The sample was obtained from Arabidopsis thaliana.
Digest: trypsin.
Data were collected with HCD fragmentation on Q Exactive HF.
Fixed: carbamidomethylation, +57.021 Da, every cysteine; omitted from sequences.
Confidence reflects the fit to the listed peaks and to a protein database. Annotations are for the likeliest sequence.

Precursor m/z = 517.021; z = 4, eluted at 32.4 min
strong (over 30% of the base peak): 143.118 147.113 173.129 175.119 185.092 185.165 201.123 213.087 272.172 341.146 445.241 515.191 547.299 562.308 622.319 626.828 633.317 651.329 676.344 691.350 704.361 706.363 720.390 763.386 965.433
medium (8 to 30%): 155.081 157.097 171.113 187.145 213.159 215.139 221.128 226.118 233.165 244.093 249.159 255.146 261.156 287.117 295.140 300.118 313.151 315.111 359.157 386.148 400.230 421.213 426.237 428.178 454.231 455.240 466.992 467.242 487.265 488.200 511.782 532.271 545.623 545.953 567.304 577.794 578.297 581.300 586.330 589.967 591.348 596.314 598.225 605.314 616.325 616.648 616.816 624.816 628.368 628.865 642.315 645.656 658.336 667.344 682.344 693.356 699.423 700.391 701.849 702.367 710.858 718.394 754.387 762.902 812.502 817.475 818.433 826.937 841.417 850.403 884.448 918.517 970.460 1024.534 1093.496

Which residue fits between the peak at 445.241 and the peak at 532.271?
The distance between the peaks is 87.030, which fits the residue mass of serine (S), 87.032.

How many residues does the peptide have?
The peptide has 19 residues.

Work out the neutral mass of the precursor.
By the relation M = (m/z − 1.00728) × 4, M is 2064.055 Da.

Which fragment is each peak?
y1 (147.113); y2 (261.156); y4 (445.241); y5 (532.271); y6 (633.317); y7 (704.361); y8 (841.417); y8^2 (421.213); y9 (970.460); y11^2 (577.794); y12^2 (642.315); y13^2 (706.363); y14^2 (762.902); y15^2 (826.937); y16^2 (884.448); y16^3 (589.967); y17^3 (622.319); y17^4 (466.992); y18^3 (651.329); b2 (201.123); y14-NH3^2 (754.387); a2 (173.129); int(SPD) (300.118); int(PDQ) (341.146); int(SPDQ) (428.178); int(PDQI) (454.231); y17^4 13C (467.242); y11^2 13C (578.297)

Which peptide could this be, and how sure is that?
ISPDQIKELAEHATSPSNK, 0.99
Probably co-isolated: VIPGCAETFQDSSEFQPR/4 at m/z 517.74, with y1 (175.119); b2 (213.159); y2 (272.172); y3 (400.230); y4 (547.299); y5 (676.344); y7 (850.403); y8 (965.433); y9 (1093.496)